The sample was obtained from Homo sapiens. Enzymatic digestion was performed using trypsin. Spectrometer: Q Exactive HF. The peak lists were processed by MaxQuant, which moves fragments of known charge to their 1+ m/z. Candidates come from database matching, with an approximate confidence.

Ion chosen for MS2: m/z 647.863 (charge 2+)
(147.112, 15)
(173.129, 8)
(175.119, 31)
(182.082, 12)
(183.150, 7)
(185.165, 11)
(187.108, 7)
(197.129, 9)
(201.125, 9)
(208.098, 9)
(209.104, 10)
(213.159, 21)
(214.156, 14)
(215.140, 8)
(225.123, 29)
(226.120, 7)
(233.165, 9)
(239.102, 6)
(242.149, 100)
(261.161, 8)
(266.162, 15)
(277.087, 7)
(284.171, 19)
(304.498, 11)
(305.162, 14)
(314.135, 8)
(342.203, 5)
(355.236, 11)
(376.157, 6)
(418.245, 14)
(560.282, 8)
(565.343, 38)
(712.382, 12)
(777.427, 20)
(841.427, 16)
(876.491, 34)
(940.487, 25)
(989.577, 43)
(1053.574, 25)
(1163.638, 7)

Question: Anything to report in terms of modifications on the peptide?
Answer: Yes. On the peptide: oxidation on M6.

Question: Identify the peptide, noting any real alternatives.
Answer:
1. LQIVEM[+15.9949]PLAHK - 0.99

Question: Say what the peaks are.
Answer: y1 (147.112) | int IV-CO (185.165) | int AH (209.104) | int IV (213.159) | a2 (214.156) | b2-NH3 (225.123) | b2 (242.149) | y2-H2O (266.162) | int EM[+15.9949] (277.087) | y2 (284.171) | int IVE (342.203) | b3 (355.236) | y5 (565.343) | y6 (712.382) | y7-CH4SO (777.427) | y7 (841.427) | y8-CH4SO (876.491) | y8 (940.487) | y9-CH4SO (989.577) | y9 (1053.574)

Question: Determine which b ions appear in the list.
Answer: b2 and b3.

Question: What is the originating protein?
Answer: Serpin H1 (SERPINH1, P50454), residues 253 to 263.

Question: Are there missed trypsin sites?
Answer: No.